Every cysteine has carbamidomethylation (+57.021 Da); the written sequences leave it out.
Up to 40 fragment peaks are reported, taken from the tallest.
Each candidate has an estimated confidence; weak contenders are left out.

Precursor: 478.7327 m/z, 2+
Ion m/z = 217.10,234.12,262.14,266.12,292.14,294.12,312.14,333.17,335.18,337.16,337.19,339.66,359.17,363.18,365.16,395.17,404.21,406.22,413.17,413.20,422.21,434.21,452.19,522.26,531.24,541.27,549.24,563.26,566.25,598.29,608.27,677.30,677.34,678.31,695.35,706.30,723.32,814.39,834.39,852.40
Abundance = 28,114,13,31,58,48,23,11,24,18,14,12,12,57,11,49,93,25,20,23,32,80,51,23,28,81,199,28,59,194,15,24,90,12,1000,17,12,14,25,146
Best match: NFPGHAADK
Posterior probability: 99%
Alternative assignments: none in contention
Mods: none
Molecular formula: C42H61N13O13
Calculated monoisotopic mass: 955.4512 Da
Error: -0.3 ppm
Share of listed intensity explained: 75%
Backbone bonds with an ion: 5 of 8
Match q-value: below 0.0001
Source protein: Small ribosomal subunit protein uS19 (rpsS, B8H4D8)
Protein positions: 79-87
Organism: Caulobacter vibrioides
Residues the ladder does not order: N1-F2, D8-K9
Assignments:
  234.12 a2
  262.14 y2
  266.12 int GHA
  292.14 int PGH
  337.16 int GHAA
  339.66 y7-NH3(2+)
  359.17 b3
  363.18 int PGHA
  395.17 int HAAD
  404.21 y4
  413.20 y8-NH3(2+)
  434.21 int PGHAA
  541.27 y5
  549.24 int PGHAAD
  598.29 y6
  677.34 y7-H2O
  695.35 y7

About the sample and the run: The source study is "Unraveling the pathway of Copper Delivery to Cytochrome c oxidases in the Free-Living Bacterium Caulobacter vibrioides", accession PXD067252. In terms of species, the sample is from Caulobacter vibrioides NA1000. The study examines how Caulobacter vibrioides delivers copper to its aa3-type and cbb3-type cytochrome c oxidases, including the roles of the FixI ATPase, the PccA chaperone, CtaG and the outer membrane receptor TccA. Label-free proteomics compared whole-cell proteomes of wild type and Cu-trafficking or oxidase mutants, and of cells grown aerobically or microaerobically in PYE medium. Experimental condition: strain: NA1000; material: whole cells. The digesting enzyme was trypsin. Measured on timsTOF Pro.